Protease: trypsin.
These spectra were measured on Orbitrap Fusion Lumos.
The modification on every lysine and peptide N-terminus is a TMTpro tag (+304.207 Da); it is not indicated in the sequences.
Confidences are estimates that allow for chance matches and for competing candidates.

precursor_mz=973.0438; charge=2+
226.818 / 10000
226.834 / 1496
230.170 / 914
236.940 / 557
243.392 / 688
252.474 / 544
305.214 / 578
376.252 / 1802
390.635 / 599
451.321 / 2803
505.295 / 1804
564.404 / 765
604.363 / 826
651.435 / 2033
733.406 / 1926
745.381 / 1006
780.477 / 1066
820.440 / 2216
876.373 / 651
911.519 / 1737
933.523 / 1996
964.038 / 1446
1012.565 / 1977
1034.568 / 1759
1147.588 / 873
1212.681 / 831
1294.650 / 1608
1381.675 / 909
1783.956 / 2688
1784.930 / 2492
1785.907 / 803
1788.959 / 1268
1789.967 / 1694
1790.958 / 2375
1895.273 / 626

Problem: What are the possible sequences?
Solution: AEVESLTMESLK (99%)

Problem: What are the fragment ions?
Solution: 305.214 (tag ion), 376.252 (b1), 451.321 (y1), 505.295 (b2), 564.404 (y2), 604.363 (b3), 651.435 (y3), 733.406 (b4), 780.477 (y4), 820.440 (b5), 911.519 (y5), 933.523 (b6), 964.038 (precursor-H2O^2), 1012.565 (y6), 1034.568 (b7), 1147.588 (b8-H2O), 1212.681 (y8), 1294.650 (b9), 1381.675 (b10)

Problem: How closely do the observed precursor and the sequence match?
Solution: Calc. m/z 973.0440, error -0.2 ppm.

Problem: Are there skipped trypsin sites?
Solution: No, none.